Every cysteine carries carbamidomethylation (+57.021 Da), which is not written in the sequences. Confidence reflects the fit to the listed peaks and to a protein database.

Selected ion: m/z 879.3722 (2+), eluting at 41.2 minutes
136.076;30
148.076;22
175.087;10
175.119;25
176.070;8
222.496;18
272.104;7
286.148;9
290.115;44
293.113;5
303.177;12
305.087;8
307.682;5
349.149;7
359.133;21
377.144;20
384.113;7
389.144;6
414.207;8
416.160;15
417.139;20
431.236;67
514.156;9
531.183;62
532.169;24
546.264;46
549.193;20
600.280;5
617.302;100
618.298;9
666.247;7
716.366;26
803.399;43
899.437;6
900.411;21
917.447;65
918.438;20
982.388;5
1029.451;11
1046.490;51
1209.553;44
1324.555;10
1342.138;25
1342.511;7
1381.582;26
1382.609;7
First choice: (fo)-FNSGDYENSVADQQR, highly likely
Precursor error: +0.6 ppm
Intensity explained: 86%
Protein match: Alpha-1,4 glucan phosphorylase (SMACR_09126, A0A8S8ZGG3)
Taxon: Sordaria macrospora
Measured neutral mass: 1756.730 Da
Order taken from the database: none
Peak annotations: y1 +R 175.119, y2 +Q 303.177, y3 +Q 431.236, y4 +D 546.264, y5 +A 617.302, y6 +V 716.366, y7 +S 803.399, y8 +N 917.447, y9 +E 1046.490, y10 +Y 1209.553, y11 +D 1324.555, y12 +G 1381.582, b1 +(fo)-F 176.070, b2 +N 290.115, b3 +S 377.144, b5 +GD 549.193, y2-NH3 286.148, y3-NH3 414.207, y5-NH3 600.280, y8-H2O 899.437, y8-NH3 900.411, y9-NH3 1029.451, b2-H2O 272.104, b3-H2O 359.133, b4-H2O 416.160, b4-NH3 417.139, b5-H2O 531.183, b5-NH3 532.169, a1 148.076, a3 349.149, internal YE 293.113, Y immonium 136.076

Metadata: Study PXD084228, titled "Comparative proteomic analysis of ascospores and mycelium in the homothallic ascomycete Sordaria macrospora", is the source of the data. Origin (species): Sordaria macrospora. Sample details: genotype: wild type; medium: SWG medium. The digest was prepared with trypsin. Instrument: Q Exactive HF (fragmentation by HCD).